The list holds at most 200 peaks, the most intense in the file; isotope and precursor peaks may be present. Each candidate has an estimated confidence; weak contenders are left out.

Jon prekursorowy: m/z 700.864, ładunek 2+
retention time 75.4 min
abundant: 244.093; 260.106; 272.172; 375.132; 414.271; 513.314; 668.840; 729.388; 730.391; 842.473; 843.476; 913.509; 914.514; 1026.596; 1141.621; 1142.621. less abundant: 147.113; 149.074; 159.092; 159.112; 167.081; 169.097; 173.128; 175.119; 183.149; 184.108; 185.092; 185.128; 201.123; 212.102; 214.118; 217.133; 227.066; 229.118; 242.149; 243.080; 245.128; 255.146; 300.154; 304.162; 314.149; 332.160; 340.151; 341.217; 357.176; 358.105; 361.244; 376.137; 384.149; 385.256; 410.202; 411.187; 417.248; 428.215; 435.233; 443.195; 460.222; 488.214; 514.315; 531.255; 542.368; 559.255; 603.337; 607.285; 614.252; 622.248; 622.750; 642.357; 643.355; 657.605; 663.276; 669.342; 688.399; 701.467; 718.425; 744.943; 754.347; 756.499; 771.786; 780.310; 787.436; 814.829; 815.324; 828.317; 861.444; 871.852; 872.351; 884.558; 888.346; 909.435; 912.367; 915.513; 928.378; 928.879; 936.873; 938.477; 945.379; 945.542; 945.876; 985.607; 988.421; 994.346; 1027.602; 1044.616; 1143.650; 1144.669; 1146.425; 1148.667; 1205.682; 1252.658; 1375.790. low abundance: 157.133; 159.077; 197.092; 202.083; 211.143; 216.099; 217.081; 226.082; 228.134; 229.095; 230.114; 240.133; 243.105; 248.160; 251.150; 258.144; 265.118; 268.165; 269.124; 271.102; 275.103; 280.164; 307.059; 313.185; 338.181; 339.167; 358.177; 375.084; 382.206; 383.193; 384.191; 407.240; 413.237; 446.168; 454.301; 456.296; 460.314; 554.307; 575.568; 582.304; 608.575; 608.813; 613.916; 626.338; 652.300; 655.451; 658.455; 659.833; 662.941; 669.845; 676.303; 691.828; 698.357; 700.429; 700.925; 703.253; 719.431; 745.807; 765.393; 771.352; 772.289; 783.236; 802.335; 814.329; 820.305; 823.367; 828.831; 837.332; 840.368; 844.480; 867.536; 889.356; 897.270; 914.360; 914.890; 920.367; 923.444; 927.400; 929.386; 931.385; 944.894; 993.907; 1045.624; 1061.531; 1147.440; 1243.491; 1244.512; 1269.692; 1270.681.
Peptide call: MQDLALSEGALPR
Confidence: very strong
PTMs: none; Molecular formula: C59H101N17O20S; Bond coverage: 11 of 12; Organism: Rattus norvegicus; Order not fixed by the main ion series: M1-Q2
Assigned peaks: y1 at 175.119, y2 at 272.172, y3 at 385.256, y4 at 456.296, y5 at 513.314, y6 at 642.357, y7 at 729.388, y8 at 842.473, y9 at 913.509, y10 at 1026.596, y11 at 1141.621, b2 at 260.106, b3 at 375.132, b4 at 488.214, b5 at 559.255, y2-NH3 at 255.146, y12-NH3 at 1252.658, y12-H2O^2 at 626.338, b2-NH3 at 243.080, b3-NH3 at 358.105, a4 at 460.222, a5 at 531.255, internal-LA-CO at 157.133, internal-LS-CO at 173.128, internal-LP-CO at 183.149, internal-LA at 185.128, internal-LS at 201.123, internal-LP at 211.143, internal-QD-CO at 216.099, internal-SE at 217.081, internal-DL at 229.118, internal-GAL at 242.149, internal-QD at 244.093, internal-DLA at 300.154, internal-QDL at 357.176, internal-DLAL at 413.237, internal-QDLA at 428.215, internal-QDL+i at 358.177, b3+i at 376.137, y5+i at 514.315, y6+i at 643.355, y7+i at 730.391, y8+i at 843.476, y8+2i at 844.480, y9+i at 914.514, y9+2i at 915.513, y10+i at 1027.602, y11+i at 1142.621

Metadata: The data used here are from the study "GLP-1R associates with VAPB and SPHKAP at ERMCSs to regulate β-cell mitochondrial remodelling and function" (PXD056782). organism=Rattus norvegicus. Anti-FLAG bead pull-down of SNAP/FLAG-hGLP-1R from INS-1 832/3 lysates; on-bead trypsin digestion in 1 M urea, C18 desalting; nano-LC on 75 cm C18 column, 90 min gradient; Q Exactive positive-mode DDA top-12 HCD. Conditions of this sample: material: beta cell line (insulinoma cells); extract: anti-FLAG co-immunoprecipitate, on-bead tryptic digest. Protease: trypsin. Measured on Q Exactive (HCD).